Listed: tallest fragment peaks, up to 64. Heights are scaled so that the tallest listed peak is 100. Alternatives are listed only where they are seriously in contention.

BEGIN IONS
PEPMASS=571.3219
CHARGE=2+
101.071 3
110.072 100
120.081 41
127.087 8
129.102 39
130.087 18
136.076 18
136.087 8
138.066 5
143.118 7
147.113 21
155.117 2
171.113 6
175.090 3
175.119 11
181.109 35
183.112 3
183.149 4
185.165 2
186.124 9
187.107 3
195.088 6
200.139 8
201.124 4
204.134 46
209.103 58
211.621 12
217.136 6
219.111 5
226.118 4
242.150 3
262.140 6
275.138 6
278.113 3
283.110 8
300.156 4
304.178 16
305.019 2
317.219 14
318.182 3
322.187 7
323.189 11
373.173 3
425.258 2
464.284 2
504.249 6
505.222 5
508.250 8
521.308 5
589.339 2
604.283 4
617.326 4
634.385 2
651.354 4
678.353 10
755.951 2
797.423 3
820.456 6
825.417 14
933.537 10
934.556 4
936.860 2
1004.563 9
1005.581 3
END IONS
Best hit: HALGEIGFIGK
ID confidence: almost certain
PTMs: none; Formula: C53H84N14O14; Monoisotopic mass: 1140.6291 Da; Share of listed intensity explained: 72%; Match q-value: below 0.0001; Species: Bacillus subtilis
Annotation: y1 = 147.113, y2 = 204.134, y3 = 317.219, y4 = 464.284, y5 = 521.308, y6 = 634.385, y8 = 820.456, y9 = 933.537, y10 = 1004.563, b2 = 209.103, b3 = 322.187, b5 = 508.250, b7 = 678.353, b8 = 825.417, y1-H2O = 129.102, y1-NH3 = 130.087, y2-H2O = 186.124, y2-NH3 = 187.107, b3-H2O = 304.178, a2 = 181.109, int(LG-CO) = 143.118, int(LG) = 171.113, int(ALG) = 242.150, int(LGE) = 300.156, int(IGF) = 318.182, H immonium = 110.072, F immonium = 120.081

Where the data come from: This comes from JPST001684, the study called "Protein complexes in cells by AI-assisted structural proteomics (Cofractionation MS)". Origin (species): Bacillus subtilis subsp. subtilis str. 168. The sample: strain: 168. Enzyme: trypsin. MS/MS acquired on Q Exactive.